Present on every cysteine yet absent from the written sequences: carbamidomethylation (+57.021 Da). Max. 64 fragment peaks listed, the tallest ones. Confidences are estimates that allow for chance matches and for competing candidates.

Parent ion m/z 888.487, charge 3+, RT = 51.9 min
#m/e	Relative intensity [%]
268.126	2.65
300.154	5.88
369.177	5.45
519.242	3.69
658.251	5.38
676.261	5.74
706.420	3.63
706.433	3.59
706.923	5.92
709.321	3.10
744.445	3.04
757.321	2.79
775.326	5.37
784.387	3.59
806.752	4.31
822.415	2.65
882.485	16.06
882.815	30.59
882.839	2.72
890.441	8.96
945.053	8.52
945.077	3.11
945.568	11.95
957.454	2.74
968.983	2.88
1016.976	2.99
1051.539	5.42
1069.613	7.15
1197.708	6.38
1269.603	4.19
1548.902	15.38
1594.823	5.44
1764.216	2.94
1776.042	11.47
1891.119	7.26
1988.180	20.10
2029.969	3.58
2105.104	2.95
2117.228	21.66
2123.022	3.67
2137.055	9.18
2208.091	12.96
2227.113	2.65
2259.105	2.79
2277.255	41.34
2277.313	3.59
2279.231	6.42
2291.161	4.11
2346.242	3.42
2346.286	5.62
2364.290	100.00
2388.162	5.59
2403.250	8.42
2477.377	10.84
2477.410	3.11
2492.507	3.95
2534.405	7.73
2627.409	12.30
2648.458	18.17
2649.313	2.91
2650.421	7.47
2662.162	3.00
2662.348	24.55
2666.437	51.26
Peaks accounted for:
* 744.445 = y6
* 1069.613 = y9
* 1197.708 = y10
* 706.420 = y12^2+
* 1548.902 = y13
* 1776.042 = y15
* 945.053 = y16^2+
* 1988.180 = y17
* 2117.228 = y18
* 2277.255 = y19
* 2364.290 = y20
* 2477.377 = y21
* 2534.405 = y22
* 300.154 = b3
* 676.261 = b6
* 775.326 = b7
* 1594.823 = b14
* 2291.161 = b20
* 2346.286 = y20-18
* 369.177 = b4-18
* 658.251 = b6-18
* 757.321 = b7-18
* 882.485 = p-18^3+
* 882.815 = p-17^3+
* 706.923 = y12^2+ isotope
Best hit: EGISCEVINIHTIKPLDEEIILK - very high
Mods: only the fixed ones
Formula: C118H199N29O38S
Calculated monoisotopic mass: 2662.4252 Da
Share of listed intensity explained: 57%
Bonds covered: 14 of 22
Neutral mass: 2662.439 Da
Stretches of unproven order: N9-I10, T12-I13, P15-D17, E18-I20, I21-K23

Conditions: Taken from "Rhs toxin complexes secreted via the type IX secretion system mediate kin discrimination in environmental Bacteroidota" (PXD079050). The sample originates from Chryseobacterium nematophagum. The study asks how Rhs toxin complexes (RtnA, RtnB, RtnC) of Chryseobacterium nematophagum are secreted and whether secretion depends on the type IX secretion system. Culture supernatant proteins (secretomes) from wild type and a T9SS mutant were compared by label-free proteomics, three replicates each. Conditions of this sample: material: culture supernatant (secreted proteins); time: overnight culture; extract: TCA precipitation. Proteins were cut into peptides with trypsin. MS used: timsTOF HT.